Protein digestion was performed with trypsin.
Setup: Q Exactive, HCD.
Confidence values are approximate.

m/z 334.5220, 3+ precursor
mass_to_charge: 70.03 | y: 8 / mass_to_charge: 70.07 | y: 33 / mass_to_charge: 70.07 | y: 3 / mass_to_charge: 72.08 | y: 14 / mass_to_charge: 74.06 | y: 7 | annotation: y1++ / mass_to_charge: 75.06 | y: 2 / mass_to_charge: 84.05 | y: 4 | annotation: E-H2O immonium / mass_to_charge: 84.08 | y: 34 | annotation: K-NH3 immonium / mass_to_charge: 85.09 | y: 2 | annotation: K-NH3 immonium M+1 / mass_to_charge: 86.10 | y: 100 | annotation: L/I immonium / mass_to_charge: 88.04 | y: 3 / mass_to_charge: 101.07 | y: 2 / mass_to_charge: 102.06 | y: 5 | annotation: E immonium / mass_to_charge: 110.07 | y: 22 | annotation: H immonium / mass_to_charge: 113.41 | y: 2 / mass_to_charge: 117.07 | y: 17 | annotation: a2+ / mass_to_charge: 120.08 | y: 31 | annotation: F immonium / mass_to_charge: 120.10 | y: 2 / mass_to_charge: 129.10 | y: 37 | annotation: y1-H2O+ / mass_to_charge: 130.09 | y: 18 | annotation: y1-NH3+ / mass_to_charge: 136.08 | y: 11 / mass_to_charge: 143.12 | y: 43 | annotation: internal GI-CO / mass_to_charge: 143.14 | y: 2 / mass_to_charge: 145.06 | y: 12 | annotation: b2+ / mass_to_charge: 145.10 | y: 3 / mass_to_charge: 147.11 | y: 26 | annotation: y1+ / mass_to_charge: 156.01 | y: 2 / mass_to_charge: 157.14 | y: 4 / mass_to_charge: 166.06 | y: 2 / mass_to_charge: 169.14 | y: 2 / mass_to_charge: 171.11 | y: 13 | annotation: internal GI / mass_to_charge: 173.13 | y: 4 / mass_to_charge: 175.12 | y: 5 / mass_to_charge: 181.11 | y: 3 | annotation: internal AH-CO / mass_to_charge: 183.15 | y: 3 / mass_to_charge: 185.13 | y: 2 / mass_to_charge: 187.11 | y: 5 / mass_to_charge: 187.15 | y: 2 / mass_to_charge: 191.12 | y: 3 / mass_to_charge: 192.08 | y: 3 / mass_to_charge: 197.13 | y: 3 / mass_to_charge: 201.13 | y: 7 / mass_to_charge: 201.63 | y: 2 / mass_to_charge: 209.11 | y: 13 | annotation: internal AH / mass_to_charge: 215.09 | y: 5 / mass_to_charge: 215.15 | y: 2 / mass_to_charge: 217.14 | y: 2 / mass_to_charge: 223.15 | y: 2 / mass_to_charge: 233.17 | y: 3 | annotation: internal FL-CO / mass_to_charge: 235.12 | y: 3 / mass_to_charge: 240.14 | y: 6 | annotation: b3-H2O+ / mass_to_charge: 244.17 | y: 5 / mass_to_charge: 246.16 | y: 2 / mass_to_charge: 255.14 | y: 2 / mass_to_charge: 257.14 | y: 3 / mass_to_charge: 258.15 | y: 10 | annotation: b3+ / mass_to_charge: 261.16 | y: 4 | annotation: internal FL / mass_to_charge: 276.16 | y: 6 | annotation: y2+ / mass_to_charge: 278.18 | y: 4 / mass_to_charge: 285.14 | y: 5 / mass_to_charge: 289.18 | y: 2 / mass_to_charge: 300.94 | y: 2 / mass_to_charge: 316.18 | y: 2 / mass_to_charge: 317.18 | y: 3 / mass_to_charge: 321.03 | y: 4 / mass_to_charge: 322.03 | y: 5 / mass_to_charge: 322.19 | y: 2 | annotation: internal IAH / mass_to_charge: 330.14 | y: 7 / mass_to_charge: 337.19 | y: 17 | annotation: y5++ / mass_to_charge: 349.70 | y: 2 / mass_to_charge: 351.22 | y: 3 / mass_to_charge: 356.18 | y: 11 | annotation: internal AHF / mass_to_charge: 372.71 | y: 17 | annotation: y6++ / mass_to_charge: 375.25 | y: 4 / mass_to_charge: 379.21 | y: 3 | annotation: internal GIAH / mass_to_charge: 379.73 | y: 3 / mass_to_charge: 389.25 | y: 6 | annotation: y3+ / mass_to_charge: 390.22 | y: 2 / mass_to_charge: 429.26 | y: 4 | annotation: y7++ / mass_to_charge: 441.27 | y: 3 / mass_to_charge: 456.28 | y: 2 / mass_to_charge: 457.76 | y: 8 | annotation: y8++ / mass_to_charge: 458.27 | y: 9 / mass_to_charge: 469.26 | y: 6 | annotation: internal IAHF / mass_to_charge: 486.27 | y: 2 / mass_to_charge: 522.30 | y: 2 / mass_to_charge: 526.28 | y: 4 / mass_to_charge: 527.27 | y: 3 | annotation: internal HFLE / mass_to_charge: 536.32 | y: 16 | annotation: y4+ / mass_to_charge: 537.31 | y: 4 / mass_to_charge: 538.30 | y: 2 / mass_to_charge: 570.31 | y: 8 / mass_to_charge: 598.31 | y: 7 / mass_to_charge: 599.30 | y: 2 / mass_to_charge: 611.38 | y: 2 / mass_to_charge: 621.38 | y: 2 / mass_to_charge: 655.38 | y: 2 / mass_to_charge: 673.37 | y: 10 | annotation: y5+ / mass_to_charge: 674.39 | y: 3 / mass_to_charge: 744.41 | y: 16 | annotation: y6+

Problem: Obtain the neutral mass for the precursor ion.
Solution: Subtract 1.00728 from the m/z and multiply the result by 3: 1000.544 Da.

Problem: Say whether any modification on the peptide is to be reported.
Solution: No modifications to list.

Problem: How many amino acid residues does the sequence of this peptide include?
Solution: Number of residues: 9.

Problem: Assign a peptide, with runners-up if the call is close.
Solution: {"SGIAHFLEK": 0.99}

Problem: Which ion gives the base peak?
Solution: m/z 86.10, ion L/I immonium, the immonium ion of leucine or isoleucine.

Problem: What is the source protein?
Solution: Mitochondrial-processing peptidase subunit alpha (PMPCA, Q10713), residues 106 to 114.